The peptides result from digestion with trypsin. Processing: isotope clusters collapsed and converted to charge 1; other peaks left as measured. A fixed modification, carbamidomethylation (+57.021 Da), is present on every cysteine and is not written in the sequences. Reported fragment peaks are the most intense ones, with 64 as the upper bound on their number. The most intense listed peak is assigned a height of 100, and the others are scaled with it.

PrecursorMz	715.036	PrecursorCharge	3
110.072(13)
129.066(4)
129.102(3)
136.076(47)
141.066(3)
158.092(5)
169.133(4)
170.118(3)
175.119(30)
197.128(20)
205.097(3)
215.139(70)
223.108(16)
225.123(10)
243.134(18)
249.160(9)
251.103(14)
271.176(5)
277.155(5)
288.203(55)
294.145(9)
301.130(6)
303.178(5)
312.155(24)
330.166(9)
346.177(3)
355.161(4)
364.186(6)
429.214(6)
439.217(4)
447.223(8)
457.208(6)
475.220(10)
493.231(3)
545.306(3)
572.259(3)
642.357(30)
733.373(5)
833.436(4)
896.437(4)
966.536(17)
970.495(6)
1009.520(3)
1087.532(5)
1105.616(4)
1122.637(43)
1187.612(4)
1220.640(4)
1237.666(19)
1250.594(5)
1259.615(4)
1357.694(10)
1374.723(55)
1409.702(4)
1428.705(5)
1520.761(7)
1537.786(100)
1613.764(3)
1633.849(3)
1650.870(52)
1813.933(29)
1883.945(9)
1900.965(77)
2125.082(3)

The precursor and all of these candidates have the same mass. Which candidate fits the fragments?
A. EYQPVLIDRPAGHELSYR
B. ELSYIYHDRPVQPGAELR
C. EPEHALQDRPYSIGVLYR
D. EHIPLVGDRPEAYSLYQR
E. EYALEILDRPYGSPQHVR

Candidate B: ELSYIYHDRPVQPGAELR.

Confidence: very high
Peaks accounted for: 110.072: Imm-H; 129.066: internal-GA; 136.076: Imm-Y; 158.092: y1-NH3; 169.133: internal-PV-CO; 175.119: y1; 197.128: internal-PV; 215.139: a2; 223.108: internal-SY-CO; 225.123: b2-H2O; 243.134: b2; 249.160: internal-YI-CO; 251.103: internal-SY; 271.176: y2-NH3; 277.155: internal-YI; 288.203: y2; 301.130: internal-YH; 312.155: b3-H2O; 330.166: b3; 346.177: internal-LSY-H2O; 355.161: internal-PGAE; 364.186: internal-LSY; 475.220: b4-H2O; 493.231: b4; 545.306: y5; 572.259: internal-YHDR; 642.357: y6; 966.536: y9; 1105.616: y10-NH3; 1122.637: y10; 1220.640: y11-NH3; 1237.666: y11; 1357.694: y12-NH3; 1374.723: y12; 1520.761: y13-NH3; 1537.786: y13; 1633.849: y14-NH3; 1650.870: y14; 1813.933: y15; 1883.945: y16-NH3; 1900.965: y16